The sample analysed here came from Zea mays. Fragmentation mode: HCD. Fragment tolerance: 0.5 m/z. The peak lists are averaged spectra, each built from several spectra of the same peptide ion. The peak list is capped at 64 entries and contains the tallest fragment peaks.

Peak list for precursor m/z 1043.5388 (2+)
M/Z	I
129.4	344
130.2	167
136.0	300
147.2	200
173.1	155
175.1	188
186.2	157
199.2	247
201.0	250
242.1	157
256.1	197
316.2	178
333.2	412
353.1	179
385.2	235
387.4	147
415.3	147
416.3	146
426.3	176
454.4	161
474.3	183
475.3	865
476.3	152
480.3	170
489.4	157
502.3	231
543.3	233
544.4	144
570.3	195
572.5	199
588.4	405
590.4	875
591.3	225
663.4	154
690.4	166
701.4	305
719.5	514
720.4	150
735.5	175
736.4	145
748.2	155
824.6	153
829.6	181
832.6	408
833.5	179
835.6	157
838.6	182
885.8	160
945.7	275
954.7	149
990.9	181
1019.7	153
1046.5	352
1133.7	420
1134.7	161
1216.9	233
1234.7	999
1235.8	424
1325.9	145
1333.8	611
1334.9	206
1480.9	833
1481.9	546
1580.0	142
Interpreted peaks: 147.2 y1, 475.3 y5, 590.4 y6, 719.5 y7, 832.6 y8, 945.7 y9, 1046.5 y10, 1133.7 y11, 1234.7 y12, 1333.8 y13, 1480.9 y14, 1580.0 y15, 333.2 b3, 701.4 y7-H2O, 316.2 b3-NH3, 489.4 b5-H2O, 588.4 b6-H2O, 735.5 b7-H2O, 835.6 b8-NH3, 824.6 a8, 476.3 y5 iso1, 591.3 y6 iso1, 720.4 y7 iso1, 833.5 y8 iso1, 1134.7 y11 iso1, 1235.8 y12 iso1, 1334.9 y13 iso1, 1481.9 y14 iso1
Rank 1: FGQSSVFVTSTLLEN(deam)GGTLK
Certainty: 99%
Other candidates: none
Calculated mass: 2085.0630 Da
Explained intensity: 61%
Bond coverage: 13 of 19